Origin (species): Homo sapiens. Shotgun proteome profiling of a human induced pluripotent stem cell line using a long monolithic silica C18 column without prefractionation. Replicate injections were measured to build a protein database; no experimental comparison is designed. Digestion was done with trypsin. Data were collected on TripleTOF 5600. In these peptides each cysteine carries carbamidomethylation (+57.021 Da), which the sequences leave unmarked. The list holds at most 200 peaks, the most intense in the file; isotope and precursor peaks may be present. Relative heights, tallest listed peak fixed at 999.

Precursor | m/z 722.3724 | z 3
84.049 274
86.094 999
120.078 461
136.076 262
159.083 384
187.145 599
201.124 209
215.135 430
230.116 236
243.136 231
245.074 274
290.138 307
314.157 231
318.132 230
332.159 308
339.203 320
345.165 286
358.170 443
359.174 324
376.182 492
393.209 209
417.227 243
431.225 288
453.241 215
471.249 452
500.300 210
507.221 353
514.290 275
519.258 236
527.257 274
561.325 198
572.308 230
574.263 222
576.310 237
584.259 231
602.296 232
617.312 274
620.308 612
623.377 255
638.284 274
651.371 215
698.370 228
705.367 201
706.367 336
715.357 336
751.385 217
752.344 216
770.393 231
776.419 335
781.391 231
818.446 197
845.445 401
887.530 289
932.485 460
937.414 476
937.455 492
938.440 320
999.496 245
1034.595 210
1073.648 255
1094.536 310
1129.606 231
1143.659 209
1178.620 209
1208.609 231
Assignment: TIVEAPSFLNGVWMIMNDK
Assignment confidence: 90%
Alternative assignments: none in contention
Precursor mass error: +11.9 ppm
From protein: Protein C-mannosyl-transferase DPY19L1 (DPY19L1, Q2PZI1)
Residues: 73-91
Order not shown by the fragments: T1-I2, V3-A5, P6-S7, L9-G11, W13-M14, N17-K19
Ion assignments:
86.094  Imm-L/I
120.078  Imm-F
187.145  a2
215.135  b2
332.159  int. PSF
358.170  y3-H2O
359.174  int. IMN
376.182  y3
507.221  y4
514.290  b5
602.296  y5-H2O
620.308  y5
698.370  b7
845.445  b8
937.414  y7
1129.606  b11